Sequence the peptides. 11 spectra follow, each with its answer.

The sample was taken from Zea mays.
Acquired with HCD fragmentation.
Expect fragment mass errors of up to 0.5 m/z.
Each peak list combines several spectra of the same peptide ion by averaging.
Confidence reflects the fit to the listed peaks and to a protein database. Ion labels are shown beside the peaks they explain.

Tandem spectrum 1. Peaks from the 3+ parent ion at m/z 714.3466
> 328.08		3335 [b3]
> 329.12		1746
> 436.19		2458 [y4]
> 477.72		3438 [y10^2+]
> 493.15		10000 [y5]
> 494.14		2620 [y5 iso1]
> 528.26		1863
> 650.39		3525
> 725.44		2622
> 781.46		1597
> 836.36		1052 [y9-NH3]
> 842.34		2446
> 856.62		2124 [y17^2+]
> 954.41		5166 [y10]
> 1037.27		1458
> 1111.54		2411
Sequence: VLDTPIAENSFTGM[Oxidation]GVGAAM[Oxidation]K, probability 0.90
Calculated monoisotopic mass: 2140.0180 Da

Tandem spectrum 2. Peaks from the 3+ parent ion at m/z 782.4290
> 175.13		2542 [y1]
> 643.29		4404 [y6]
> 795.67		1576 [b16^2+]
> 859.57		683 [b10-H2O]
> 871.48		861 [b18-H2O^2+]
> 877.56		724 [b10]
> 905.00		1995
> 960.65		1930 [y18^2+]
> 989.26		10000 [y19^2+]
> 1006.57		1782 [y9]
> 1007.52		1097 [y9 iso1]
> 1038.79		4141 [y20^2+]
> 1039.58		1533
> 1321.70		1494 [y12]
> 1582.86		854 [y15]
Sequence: VAVVGISHGGFLTTHLIGQAPDR, probability 0.90
Calculated monoisotopic mass: 2344.2652 Da

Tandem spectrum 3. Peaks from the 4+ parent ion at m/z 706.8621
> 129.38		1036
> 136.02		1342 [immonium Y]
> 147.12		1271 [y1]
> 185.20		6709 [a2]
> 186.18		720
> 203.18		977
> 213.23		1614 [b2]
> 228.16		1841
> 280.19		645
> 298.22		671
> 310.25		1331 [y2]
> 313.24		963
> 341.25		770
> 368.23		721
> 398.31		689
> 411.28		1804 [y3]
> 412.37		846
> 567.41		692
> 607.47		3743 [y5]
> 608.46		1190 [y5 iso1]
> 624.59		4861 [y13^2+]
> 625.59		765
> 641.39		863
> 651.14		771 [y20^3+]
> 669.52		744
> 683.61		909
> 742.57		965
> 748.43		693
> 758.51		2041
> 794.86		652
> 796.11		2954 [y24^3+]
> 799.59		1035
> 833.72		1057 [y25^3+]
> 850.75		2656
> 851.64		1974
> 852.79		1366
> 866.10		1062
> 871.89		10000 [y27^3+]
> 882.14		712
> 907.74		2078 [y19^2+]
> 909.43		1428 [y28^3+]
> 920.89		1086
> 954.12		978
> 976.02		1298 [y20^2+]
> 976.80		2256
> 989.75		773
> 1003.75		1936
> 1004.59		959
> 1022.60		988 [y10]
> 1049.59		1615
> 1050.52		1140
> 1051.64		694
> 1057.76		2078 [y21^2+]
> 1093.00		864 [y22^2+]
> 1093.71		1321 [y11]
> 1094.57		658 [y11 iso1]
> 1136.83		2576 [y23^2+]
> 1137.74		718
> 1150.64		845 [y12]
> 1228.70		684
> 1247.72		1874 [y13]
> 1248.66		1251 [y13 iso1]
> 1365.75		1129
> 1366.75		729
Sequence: VLGGLLSAYHLSGGDHPGAGDSGVPVTYK, probability 0.99
Calculated monoisotopic mass: 2823.4192 Da

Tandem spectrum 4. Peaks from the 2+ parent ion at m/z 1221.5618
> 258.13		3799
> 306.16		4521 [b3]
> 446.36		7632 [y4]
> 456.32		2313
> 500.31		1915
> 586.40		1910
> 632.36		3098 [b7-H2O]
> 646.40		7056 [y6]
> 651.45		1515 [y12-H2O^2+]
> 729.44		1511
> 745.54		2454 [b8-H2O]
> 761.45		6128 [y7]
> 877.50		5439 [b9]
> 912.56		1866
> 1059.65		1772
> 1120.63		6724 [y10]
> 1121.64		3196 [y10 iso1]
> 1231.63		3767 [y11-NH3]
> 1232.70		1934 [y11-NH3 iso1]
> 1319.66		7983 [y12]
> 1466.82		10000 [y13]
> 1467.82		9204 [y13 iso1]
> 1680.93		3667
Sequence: TM[Oxidation]GATGDINVFAQMIDDAEGLEK, probability 0.90
Calculated monoisotopic mass: 2441.1090 Da

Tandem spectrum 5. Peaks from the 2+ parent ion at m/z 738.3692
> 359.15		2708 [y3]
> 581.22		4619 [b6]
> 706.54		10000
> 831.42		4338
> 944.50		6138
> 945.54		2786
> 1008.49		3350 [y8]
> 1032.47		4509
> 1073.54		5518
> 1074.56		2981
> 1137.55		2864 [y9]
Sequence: SGGHELLM[Oxidation]FEALR, probability 0.90
Calculated monoisotopic mass: 1474.7238 Da

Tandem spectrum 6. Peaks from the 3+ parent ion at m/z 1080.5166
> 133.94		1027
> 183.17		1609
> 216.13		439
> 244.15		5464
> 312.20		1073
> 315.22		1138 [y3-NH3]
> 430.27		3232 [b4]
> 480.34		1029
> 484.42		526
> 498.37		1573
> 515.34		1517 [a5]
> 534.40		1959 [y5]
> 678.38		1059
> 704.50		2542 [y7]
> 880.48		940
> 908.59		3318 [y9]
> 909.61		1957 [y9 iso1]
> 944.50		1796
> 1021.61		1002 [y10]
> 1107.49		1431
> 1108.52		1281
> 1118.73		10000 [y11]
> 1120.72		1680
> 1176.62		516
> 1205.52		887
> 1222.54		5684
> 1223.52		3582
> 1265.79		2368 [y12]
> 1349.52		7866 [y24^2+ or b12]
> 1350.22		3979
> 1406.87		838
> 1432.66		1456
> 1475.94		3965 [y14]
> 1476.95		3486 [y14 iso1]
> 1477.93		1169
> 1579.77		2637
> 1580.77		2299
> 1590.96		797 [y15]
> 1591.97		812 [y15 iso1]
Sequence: SVDQLPMNYGDEHYDPLFPLGFGLTTQGK, probability 0.90
Calculated monoisotopic mass: 3238.5281 Da

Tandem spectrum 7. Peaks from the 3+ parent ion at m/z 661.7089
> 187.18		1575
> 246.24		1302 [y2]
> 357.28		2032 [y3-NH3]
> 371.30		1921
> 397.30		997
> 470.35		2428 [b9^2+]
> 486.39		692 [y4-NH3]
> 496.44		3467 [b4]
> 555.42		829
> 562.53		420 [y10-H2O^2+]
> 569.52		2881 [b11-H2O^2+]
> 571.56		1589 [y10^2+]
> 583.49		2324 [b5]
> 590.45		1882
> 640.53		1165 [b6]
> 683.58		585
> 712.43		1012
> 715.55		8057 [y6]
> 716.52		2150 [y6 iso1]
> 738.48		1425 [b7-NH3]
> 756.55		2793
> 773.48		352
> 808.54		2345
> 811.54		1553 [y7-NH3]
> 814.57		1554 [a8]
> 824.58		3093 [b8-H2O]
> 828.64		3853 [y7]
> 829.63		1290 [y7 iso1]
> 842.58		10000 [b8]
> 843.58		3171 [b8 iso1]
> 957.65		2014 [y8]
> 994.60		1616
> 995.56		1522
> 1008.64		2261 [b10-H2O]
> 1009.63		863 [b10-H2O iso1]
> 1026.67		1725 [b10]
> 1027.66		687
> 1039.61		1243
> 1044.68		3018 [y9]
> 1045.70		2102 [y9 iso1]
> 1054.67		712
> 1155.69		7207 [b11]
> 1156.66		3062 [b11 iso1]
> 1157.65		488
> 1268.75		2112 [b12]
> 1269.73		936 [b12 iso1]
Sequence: RLLLSGDSPSELVLEQVK, probability 0.99
Calculated monoisotopic mass: 1982.1048 Da

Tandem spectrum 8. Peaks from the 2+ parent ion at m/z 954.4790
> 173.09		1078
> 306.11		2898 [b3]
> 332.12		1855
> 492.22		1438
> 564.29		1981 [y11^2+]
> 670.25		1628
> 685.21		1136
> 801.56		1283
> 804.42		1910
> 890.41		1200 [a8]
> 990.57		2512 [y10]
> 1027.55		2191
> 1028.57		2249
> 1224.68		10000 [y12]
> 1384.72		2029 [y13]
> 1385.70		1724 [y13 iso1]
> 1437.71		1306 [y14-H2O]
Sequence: TGM[Oxidation]FAC[Carbamidomethyl]PHTGVALAALFK, probability 0.90
Calculated monoisotopic mass: 1906.9434 Da

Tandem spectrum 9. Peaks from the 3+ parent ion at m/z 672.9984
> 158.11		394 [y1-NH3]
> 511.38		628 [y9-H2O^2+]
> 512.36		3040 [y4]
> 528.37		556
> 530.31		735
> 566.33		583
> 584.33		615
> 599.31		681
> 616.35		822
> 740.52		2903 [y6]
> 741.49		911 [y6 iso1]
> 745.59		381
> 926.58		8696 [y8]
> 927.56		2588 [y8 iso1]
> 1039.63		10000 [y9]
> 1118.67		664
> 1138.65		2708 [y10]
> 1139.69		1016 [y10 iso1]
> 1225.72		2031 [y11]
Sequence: VFMADNNSVIADEVLSHR, probability 0.90
Calculated monoisotopic mass: 2015.9735 Da

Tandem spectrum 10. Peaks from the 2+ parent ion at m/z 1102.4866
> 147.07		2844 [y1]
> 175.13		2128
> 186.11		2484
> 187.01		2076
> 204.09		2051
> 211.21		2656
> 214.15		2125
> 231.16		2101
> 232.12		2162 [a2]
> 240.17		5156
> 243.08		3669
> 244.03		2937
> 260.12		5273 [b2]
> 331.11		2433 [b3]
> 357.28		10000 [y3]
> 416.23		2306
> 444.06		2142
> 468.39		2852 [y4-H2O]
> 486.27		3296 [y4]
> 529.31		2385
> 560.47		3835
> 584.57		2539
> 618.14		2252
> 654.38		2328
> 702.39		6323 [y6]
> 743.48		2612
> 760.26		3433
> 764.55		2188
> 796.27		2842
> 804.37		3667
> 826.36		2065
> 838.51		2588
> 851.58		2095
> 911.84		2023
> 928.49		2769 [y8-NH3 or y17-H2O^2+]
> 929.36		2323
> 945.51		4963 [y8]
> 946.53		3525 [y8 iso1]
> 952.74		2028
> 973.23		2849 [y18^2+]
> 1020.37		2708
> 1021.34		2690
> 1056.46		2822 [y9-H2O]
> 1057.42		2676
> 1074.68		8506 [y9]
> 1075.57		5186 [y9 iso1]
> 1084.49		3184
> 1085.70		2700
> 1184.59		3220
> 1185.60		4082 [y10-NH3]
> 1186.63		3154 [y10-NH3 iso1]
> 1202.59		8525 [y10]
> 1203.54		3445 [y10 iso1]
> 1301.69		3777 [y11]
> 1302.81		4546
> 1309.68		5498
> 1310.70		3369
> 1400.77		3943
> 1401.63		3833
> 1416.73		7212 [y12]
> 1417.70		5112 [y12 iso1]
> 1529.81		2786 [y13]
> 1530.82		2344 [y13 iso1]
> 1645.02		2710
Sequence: VC[Carbamidomethyl]AGGDDLDVQEQDTDEPIK, probability 0.95
Calculated monoisotopic mass: 2202.9587 Da

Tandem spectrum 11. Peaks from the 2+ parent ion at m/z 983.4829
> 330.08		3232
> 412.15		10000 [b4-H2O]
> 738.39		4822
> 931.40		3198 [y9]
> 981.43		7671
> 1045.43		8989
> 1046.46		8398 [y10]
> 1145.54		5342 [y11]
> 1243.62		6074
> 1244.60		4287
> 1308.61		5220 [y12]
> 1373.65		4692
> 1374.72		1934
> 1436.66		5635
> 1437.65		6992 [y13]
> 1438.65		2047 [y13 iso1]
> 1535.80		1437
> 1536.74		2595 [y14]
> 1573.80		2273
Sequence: TQVTVEYVN[Deamidated]EGGAM[Oxidation]VPVR, probability 0.90
Calculated monoisotopic mass: 1964.9513 Da